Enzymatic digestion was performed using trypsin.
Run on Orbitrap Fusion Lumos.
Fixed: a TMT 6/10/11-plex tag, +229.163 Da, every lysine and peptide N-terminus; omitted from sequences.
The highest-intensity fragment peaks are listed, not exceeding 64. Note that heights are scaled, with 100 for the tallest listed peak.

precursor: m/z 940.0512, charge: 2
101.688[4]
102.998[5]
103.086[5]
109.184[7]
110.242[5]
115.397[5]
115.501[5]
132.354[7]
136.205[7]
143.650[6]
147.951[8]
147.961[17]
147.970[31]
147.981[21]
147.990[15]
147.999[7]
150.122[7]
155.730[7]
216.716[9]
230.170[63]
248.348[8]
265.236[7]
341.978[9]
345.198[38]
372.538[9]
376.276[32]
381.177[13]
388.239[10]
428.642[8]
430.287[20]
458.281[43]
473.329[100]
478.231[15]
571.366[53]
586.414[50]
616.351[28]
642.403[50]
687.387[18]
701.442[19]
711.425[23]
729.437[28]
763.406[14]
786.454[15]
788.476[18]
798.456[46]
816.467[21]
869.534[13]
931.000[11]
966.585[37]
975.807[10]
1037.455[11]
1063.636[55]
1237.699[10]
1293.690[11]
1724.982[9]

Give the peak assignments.
y1 at 376.276, y2 at 473.329, y3 at 586.414, y4 at 701.442, y6 at 869.534, y7 at 966.585, y8 at 1063.636, y10 at 1237.699, b1 at 345.198, b2 at 458.281, b3 at 571.366, b4 at 642.403, b5 at 729.437, b6 at 816.467, b11 at 1293.690, b6-H2O at 798.456, a2 at 430.287, a6 at 788.476, internal-PPAD at 381.177, internal-PPPAD at 478.231, cleaved tag at 230.170

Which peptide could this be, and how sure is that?
- DLLASSPPPADLPK (0.99)